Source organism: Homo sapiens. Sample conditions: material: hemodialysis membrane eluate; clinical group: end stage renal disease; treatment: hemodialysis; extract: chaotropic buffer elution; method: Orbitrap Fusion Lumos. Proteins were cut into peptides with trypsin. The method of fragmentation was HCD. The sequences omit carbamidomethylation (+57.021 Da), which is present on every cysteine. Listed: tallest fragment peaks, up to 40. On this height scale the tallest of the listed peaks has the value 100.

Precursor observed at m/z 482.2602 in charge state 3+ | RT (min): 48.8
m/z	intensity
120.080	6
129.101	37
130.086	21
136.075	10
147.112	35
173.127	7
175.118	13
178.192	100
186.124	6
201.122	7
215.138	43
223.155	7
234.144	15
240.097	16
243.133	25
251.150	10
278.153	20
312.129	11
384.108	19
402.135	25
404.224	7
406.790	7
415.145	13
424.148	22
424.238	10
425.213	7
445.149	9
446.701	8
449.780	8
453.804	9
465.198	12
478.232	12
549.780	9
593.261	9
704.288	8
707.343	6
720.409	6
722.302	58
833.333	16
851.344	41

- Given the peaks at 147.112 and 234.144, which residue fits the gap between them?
  Observed difference: 87.032. Matching residue: serine (S). Residue mass: 87.032.

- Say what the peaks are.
  147.112 = y_1+ +K, 234.144 = y_2+ +S, 720.409 = y_6+, 424.238 = y_11+++, 312.129 = b_3+ +SSH, 425.213 = b_4+ +I, 129.101 = y_1-H2O+, 130.086 = y_1-NH3+, 707.343 = b_7-H2O+

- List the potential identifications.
  SSHINSVHVHISK
Posterior probability: 99%
Competing matches: none in contention